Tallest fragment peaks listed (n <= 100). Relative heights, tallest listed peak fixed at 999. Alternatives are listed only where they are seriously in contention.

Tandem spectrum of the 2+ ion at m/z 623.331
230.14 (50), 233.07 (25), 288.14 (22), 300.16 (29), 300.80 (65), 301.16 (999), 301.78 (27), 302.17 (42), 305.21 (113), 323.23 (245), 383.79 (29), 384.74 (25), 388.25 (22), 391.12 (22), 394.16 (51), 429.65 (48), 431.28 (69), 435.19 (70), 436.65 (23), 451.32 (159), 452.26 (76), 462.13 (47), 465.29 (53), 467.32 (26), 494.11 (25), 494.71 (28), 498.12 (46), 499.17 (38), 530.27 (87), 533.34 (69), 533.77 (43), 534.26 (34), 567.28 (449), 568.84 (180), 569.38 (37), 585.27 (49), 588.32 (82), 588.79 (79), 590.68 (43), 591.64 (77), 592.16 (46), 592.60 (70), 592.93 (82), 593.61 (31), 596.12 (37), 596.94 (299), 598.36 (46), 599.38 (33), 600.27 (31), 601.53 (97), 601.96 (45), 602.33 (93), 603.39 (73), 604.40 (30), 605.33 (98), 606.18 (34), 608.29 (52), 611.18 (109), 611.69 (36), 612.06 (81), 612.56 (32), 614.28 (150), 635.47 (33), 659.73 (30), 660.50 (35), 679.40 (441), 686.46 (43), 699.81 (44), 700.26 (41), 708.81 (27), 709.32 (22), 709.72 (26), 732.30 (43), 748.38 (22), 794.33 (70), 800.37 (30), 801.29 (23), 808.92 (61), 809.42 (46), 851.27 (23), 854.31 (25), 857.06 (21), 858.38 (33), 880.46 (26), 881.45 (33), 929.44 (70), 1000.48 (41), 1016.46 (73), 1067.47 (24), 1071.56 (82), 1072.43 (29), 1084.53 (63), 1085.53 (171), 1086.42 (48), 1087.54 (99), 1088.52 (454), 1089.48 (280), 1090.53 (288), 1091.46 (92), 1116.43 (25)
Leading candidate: [TMTpro]-FDAGYAAAR (confidence 90%)
PTMs: a TMTpro tag on the N-terminus
Elemental formula: C50[13C]7H85N13[15N]2O16
Theoretical neutral mass: 1244.6474 Da
Matched intensity: 17%
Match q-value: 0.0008
From protein: Myo-inositol 2-dehydrogenase (KY5_6623c, A0A291QIW0)
Measured neutral mass: 1244.647 Da
Stretches of unproven order: G4-Y5
What each peak is: 388.25 -> y(4) | 567.28 -> b(2) | 608.29 -> y(6) | 614.28 -> parent-H2O++ | 679.40 -> y(7) | 794.33 -> y(8) | 858.38 -> b(5) | 929.44 -> b(6) | 1000.48 -> b(7) | 1071.56 -> b(8) | 1072.43 -> b(8) 13C

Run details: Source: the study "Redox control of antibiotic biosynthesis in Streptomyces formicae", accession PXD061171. Taxonomy: Streptomyces formicae. Sample details: material: whole-cell biomass; medium: SFM agar; time: 5 days growth. Protein cleavage by trypsin. Fragmentation by CID; spectra measured on Orbitrap Eclipse. Fragment m/z values are accurate only to about 0.5.